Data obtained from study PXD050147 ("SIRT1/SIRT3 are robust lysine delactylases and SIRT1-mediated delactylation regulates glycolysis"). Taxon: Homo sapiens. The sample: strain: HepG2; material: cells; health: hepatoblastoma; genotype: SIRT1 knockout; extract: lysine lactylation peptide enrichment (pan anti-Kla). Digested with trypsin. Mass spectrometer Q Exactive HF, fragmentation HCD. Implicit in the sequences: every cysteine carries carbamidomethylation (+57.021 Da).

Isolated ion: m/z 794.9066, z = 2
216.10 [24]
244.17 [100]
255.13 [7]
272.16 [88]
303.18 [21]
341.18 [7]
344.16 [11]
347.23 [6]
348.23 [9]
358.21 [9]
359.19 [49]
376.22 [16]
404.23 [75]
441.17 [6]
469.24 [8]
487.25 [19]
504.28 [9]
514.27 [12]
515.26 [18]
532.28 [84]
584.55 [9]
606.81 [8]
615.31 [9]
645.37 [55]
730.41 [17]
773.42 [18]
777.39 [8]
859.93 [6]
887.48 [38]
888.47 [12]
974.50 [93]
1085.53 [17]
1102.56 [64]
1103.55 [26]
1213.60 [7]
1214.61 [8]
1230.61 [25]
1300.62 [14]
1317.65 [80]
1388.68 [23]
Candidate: K[+72.0211]ASQQSNQIQTQR
How sure: probable
Also possible: none
Theoretical neutral mass: 1587.7965 Da
Precursor error: +1.4 ppm
Intensity explained: 88%
Cleavages seen: 11 of 12
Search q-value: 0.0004
Matched peaks:
216.10 [24] "int. SQ"
244.17 [100] "a2"
255.13 [7] "b2-NH3"
272.16 [88] "b2"
303.18 [21] "y2"
341.18 [7] "b3-H2O"
344.16 [11] "int. SQQ"
347.23 [6] "n/a"
348.23 [9] "n/a"
358.21 [9] "n/a"
359.19 [49] "b3"
376.22 [16] "n/a"
404.23 [75] "y3"
441.17 [6] "n/a"
469.24 [8] "b4-H2O"
487.25 [19] "b4"
504.28 [9] "n/a"
514.27 [12] "y4-H2O"
515.26 [18] "y4-NH3"
532.28 [84] "y4"
584.55 [9] "n/a"
606.81 [8] "y10-H2O^2"
615.31 [9] "b5"
645.37 [55] "y5"
730.41 [17] "n/a"
773.42 [18] "y6"
777.39 [8] "n/a"
859.93 [6] "n/a"
887.48 [38] "y7"
888.47 [12] "n/a"
974.50 [93] "y8"
1085.53 [17] "y9-NH3"
1102.56 [64] "y9"
1103.55 [26] "n/a"
1213.60 [7] "y10-NH3"
1214.61 [8] "y10-NH3+i"
1230.61 [25] "y10"
1300.62 [14] "y11-NH3"
1317.65 [80] "y11"
1388.68 [23] "y12"